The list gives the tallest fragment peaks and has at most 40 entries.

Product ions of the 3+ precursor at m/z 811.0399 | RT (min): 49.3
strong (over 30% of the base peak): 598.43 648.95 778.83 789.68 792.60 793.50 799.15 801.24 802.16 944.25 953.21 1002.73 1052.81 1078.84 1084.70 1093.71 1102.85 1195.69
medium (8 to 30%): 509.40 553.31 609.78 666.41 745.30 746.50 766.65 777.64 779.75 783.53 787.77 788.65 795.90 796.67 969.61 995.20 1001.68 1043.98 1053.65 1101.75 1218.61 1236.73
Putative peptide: NIVTVGEM(ox)SSTTPEEC(pam)INYTR
How sure: fairly confident, 90%
Modifications: oxidation on M8 and propionamide on C16
Formula: C100H163N27O39S2
Theoretical neutral mass: 2430.1043 Da
Explained intensity: 42%
Cleavages seen: 10 of 20
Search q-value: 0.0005
Protein: Trehalose-6-phosphate hydrolase (treA, Q184S7)
Protein positions: 248-268
Residues whose order the peaks leave open: N1-I2, G6-T11, P13-E14, E15-C16, N18-Y19, T20-R21
Fragment annotation:
553.31  y4
598.43  y9++
609.78  b12-H2O++
648.95  y10++
666.41  y5
953.21  y16++
969.61  y7
1002.73  y17++
1043.98  y18-H2O++
1052.81  y18++
1078.84  b19++
1102.85  y19++
1195.69  y9
1218.61  b12-H2O
1236.73  b12

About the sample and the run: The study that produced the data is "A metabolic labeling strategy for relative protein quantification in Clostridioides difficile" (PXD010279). Sample: Clostridioides difficile 630. Conditions of this sample: strain: 630Δerm; material: cells; extract: cytosolic protein fraction; medium: brain heart infusion (BHI) complex medium; time: late exponential phase; internal standard: 15N-labelled cells grown on 15N-CDCM. The peptides result from digestion with trypsin. Spectra were recorded on LTQ Orbitrap Velos using CID fragmentation. Fragments were measured at unit resolution, so match them within 0.5 m/z.